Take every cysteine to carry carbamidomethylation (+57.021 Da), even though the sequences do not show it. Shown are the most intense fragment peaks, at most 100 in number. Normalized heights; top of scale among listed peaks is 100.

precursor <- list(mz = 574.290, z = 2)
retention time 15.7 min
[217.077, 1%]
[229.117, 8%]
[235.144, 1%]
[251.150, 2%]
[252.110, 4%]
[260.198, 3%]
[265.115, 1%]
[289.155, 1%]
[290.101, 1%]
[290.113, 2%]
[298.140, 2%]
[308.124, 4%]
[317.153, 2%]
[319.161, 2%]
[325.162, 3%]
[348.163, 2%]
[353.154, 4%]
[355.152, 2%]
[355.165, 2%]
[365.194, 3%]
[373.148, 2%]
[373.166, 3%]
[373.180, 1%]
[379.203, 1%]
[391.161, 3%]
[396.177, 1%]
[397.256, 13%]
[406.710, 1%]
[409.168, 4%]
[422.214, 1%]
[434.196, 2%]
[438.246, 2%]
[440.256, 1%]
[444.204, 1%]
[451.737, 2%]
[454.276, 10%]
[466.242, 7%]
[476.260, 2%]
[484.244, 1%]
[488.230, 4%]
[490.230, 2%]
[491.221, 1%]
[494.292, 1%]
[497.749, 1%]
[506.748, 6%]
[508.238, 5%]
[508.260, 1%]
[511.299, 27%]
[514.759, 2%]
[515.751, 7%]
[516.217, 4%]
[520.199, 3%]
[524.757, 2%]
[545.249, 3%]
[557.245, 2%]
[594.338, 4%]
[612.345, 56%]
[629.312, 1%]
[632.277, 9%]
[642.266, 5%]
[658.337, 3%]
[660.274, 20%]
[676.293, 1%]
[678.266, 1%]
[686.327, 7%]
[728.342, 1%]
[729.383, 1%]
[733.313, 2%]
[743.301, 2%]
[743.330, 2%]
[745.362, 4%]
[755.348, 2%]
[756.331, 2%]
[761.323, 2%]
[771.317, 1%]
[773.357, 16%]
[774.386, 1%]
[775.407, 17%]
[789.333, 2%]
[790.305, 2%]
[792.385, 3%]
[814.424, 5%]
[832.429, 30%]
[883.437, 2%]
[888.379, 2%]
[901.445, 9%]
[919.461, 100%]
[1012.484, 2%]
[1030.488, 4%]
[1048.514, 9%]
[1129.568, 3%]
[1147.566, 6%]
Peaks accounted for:
| m/z | ion |
|---|---|
| 229.117 | b2 |
| 251.150 | int HL |
| 252.110 | int GGH |
| 260.198 | y2 |
| 265.115 | int YT |
| 290.113 | int SGY-18 |
| 298.140 | b3-18 |
| 308.124 | int SGY |
| 353.154 | int TGGH |
| 355.165 | b4-18 |
| 365.194 | int GGHL |
| 373.166 | b4 |
| 379.203 | y7-18^2+ |
| 397.256 | y3 |
| 409.168 | int SGYT |
| 454.276 | y4 |
| 511.299 | y5 |
| 515.751 | y10-18^2+ |
| 524.757 | y10^2+ |
| 594.338 | y6-18 |
| 612.345 | y6 |
| 676.293 | b7-18 |
| 733.313 | b8-18 |
| 775.407 | y7 |
| 814.424 | y8-18 |
| 832.429 | y8 |
| 888.379 | b9 |
| 901.445 | y9-18 |
| 919.461 | y9 |
| 1030.488 | y10-18 |
| 1048.514 | y10 |
| 1147.566 | precursor |
Likeliest peptide: VESGYTGGHLK (confidence 0.99)
Matched intensity: 67% | Bond coverage: 9 of 10 | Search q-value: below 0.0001

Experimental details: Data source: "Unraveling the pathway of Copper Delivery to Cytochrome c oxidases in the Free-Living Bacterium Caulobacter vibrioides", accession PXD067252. This one is from Caulobacter vibrioides NA1000. The sample: strain: NA1000; material: whole cells. Proteins were proteolysed with trypsin. Tandem mass spectra were obtained on timsTOF Pro.